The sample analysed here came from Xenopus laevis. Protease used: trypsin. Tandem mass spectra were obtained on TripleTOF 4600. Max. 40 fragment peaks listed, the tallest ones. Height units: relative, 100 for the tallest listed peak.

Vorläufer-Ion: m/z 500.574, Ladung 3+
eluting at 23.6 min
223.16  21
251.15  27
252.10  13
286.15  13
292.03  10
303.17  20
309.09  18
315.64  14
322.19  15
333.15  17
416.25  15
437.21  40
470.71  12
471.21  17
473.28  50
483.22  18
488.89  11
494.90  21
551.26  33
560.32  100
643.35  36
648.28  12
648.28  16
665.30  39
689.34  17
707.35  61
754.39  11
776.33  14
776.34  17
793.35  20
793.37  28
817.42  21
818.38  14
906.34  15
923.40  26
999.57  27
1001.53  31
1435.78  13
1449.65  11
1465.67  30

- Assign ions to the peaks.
  223.16 a2; 251.15 b2; 286.15 y2-17; 303.17 y2; 322.19 b3; 333.15 b6(2+); 437.21 b4; 473.28 y4; 494.90 parent-17(3+); 551.26 b5; 560.32 y5; 643.35 y6-64; 648.28 b6-17; 665.30 b6; 689.34 y6-18; 707.35 y6; 776.33 b7-17; 793.35 b7; 818.38 y7-17

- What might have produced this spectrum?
  HLADNNQM[Oxidation]SGIQR (99%)

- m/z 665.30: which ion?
  Identity of m/z 665.30: b6 - the first 6 residues (HLADNN), charge 1+.